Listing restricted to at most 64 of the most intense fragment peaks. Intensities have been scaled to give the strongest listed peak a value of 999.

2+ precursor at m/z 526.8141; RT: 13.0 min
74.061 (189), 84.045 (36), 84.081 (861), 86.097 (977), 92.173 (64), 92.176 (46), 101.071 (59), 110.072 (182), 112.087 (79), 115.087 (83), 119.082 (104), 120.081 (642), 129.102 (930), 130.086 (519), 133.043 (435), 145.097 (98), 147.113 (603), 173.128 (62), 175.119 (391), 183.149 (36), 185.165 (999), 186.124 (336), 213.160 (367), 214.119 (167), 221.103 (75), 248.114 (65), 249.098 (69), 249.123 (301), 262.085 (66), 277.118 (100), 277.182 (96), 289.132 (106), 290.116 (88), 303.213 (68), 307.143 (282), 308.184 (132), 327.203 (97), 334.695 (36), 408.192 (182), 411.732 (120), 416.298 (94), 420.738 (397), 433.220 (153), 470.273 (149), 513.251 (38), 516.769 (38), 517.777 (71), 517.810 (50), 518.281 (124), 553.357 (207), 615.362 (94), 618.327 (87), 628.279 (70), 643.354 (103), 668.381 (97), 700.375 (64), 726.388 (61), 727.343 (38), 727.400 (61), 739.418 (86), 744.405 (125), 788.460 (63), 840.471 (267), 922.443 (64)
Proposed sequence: LVTADHIKR
Estimated confidence: firm, 99%
Competing matches: none found
PTMs: none; Share of listed intensity explained: 45%; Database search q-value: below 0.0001; Source protein: Alanine dehydrogenase (aladh, B6ENN0); Protein positions: 249-257; Measured neutral mass: 1051.614 Da; Stretches of unproven order: none
Explained peaks:
74.061 189 imm(T)
84.045 36 unknown
84.081 861 imm(K-NH3)
86.097 977 imm(L/I)
92.173 64 unknown
92.176 46 unknown
101.071 59 unknown
110.072 182 imm(H)
112.087 79 imm(R-NH3)
115.087 83 unknown
119.082 104 unknown
120.081 642 unknown
129.102 930 unknown
130.086 519 unknown
133.043 435 unknown
145.097 98 unknown
147.113 603 unknown
173.128 62 unknown
175.119 391 y1
183.149 36 unknown
185.165 999 a2
186.124 336 unknown
213.160 367 b2
214.119 167 unknown
221.103 75 unknown
248.114 65 unknown
249.098 69 unknown
249.123 301 unknown
262.085 66 unknown
277.118 100 unknown
277.182 96 y4++
289.132 106 unknown
290.116 88 unknown
303.213 68 y2
307.143 282 unknown
308.184 132 unknown
327.203 97 unknown
334.695 36 y5++
408.192 182 unknown
411.732 120 y7-H2O++
416.298 94 y3
420.738 397 y7++
433.220 153 unknown
470.273 149 y8++
513.251 38 unknown
516.769 38 unknown
517.777 71 unknown
517.810 50 precursor-H2O++
518.281 124 unknown
553.357 207 y4
615.362 94 unknown
618.327 87 unknown
628.279 70 unknown
643.354 103 unknown
668.381 97 y5
700.375 64 unknown
726.388 61 unknown
727.343 38 unknown
727.400 61 unknown
739.418 86 y6
744.405 125 unknown
788.460 63 unknown
840.471 267 y7
922.443 64 unknown
Apparently also in the isolation window: FERPITC(cam)K (2+), giving y1 147.11, b2 277.12, y2 307.14, y3 408.19, b3 433.22, y5 618.33, b5 643.35, b6 744.41

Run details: Biological source: Aliivibrio salmonicida LFI1238. Conditions of this sample: strain: LFI1238; medium: minimal medium with 1% beta-chitin as sole carbon source; time: mid-exponential phase. Proteolysis: trypsin. Spectra were acquired by HCD fragmentation; the instrument was Q Exactive.